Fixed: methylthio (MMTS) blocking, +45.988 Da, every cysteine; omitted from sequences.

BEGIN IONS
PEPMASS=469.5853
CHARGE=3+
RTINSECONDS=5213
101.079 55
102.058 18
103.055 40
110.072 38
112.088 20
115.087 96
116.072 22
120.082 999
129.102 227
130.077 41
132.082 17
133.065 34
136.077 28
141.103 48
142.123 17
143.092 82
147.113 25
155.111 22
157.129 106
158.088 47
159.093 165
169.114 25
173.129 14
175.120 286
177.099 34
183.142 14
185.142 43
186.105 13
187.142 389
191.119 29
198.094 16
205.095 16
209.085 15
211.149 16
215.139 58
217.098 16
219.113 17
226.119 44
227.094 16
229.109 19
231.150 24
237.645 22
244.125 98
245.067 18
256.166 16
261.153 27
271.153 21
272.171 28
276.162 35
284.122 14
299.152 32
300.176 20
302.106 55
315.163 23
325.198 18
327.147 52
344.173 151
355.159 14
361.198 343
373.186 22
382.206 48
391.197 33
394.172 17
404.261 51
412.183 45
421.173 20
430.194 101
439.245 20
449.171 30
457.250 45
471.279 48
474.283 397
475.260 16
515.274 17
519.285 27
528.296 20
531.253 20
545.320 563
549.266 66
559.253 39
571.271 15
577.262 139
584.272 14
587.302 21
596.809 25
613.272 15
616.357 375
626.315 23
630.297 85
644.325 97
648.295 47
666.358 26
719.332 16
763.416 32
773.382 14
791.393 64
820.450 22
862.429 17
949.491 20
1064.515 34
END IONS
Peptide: TIKDEGFAALWR (confidence 99%)
Mods: none
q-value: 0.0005
Fragment ions: 112.09 (immonium R-NH3), 120.08 (immonium F), 159.09 (immonium W), 175.12 (y1), 187.14 (a2), 191.12 (int. FA-CO), 205.10 (int. GF), 215.14 (b2), 219.11 (int. FA), 237.65 (y3²⁺), 256.17 (int. AAL), 344.17 (y2-NH3), 361.20 (y2), 430.19 (int. KDEG), 474.28 (y3), 528.30 (y4-NH3), 545.32 (y4), 587.30 (b5), 596.81 (y10²⁺), 616.36 (y5), 626.32 (b6-H2O), 644.33 (b6), 773.38 (b7-H2O), 791.39 (b7), 820.45 (y7), 862.43 (b8), 949.49 (y8), 1064.52 (y9)

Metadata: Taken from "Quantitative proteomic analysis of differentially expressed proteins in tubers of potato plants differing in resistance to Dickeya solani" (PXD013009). This sample is of Solanum tuberosum origin. Sample conditions: material: tuber tissue. The proteins had been digested by trypsin. Tandem mass spectra were obtained on Q Exactive.